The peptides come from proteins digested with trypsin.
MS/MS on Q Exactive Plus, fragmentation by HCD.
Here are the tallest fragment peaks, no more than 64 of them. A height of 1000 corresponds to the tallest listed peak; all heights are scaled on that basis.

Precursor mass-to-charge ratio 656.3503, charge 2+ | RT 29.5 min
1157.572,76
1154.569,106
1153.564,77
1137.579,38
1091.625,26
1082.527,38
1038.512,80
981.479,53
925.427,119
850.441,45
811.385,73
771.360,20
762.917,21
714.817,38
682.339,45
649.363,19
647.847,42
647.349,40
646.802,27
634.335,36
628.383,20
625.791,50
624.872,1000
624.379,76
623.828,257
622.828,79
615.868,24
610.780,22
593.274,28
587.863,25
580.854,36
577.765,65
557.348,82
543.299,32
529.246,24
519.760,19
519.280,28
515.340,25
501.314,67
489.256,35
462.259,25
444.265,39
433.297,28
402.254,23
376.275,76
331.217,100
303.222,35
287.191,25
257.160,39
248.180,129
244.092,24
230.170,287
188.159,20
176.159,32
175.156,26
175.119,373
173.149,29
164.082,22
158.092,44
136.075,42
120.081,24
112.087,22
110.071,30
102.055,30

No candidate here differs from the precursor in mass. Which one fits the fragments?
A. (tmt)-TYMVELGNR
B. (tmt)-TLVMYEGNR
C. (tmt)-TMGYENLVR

C, that is, (tmt)-TMGYENLVR. Tally of matched b and y ions: 4 for A, 4 for B and 12 for C.

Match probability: 99%
What each peak is: {"E immonium": 102.055, "R-NH3 immonium": 112.087, "Y immonium": 136.075, "y(1)-NH3": 158.092, "y(1)": 175.119, "cleaved tag": 230.170, "y(2)-NH3": 257.160, "a(1)": 303.222, "b(1)": 331.217, "b(2)": 462.259, "y(4)": 501.314, "b(3)": 519.280, "prec-H2O++": 647.349, "prec-H2O++ iso1": 647.847, "b(4)": 682.339, "b(5)": 811.385, "y(7)": 850.441, "b(6)": 925.427, "y(8)": 981.479, "b(7)": 1038.512, "b(8)": 1137.579}